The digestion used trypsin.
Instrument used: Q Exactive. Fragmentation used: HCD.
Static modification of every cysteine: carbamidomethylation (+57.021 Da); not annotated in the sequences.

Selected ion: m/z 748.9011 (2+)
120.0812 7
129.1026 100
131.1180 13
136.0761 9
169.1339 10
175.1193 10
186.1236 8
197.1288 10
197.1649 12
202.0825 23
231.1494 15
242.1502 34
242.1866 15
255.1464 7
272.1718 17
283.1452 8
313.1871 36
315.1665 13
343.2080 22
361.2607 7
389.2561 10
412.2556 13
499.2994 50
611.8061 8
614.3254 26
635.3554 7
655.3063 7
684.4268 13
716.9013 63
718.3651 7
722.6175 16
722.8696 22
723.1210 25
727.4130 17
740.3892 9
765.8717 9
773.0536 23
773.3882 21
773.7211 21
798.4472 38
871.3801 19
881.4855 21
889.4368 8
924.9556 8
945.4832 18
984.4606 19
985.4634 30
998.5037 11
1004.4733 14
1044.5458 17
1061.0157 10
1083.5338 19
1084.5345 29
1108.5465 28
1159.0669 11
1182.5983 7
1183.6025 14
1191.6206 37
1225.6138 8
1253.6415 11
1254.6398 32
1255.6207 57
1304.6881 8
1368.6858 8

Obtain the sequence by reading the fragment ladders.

Precursor: m/z 748.9011; charge: 2+; neutral mass: 1495.788 Da.

Take water plus a proton (19.018) as the start and read the y series from the C-terminus:
y1 175.1193: +156.1015 = R
y2 272.1718: +97.0525 = P
y3 343.2080: +71.0362 = A
y? 499.2994: +156.0914 = a mass that would fit R, or G + V
y? 614.3254: +115.0260 = D
y? 727.4130: +113.0876 = L/I
y? 798.4472: +71.0342 = A
y? 945.4832: +147.0360 = M(+15.99)
y? 1108.5465: +163.0633 = Y
y? 1255.6207: +147.0742 = F
How far from the last y ion to MH+? 241.17 = a mass that would fit K + L/I

Reading the b ions from the N-terminus, with a proton (1.007) as the start:
b2 242.1866: +241.1793 = a mass that would fit K + L/I
b3 389.2561: +147.0695 = F
b? 998.5037: +609.2476 = an open gap

That gives <gap 241.1793>FYM[+15.9949]ALD<gap 156.0914>APR; these steps do not settle the rest. Read L as L or I.

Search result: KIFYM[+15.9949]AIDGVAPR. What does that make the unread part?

241.1793 = KI (calculated 241.179)
156.0914 = GV (calculated 156.090)
Whole peptide: calculated 1495.786 Da, measured 1495.788.

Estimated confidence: 0.99
Fragment assignments:
y1: 175.1193
y2: 272.1718
y3: 343.2080
y5: 499.2994
y6: 614.3254
y7: 727.4130
y8: 798.4472
y9: 945.4832
y10: 1108.5465
y11: 1255.6207
b2: 242.1866
b3: 389.2561
b8: 998.5037
y2-NH3: 255.1464
y9-CH4SO: 881.4855
y10-CH4SO: 1044.5458
y11-CH4SO: 1191.6206
b5-CH4SO: 635.3554
a3: 361.2607
p-CH4SO^2+: 716.9013
p-NH3^2+: 740.3892
immonium F: 120.0812
immonium Y: 136.0761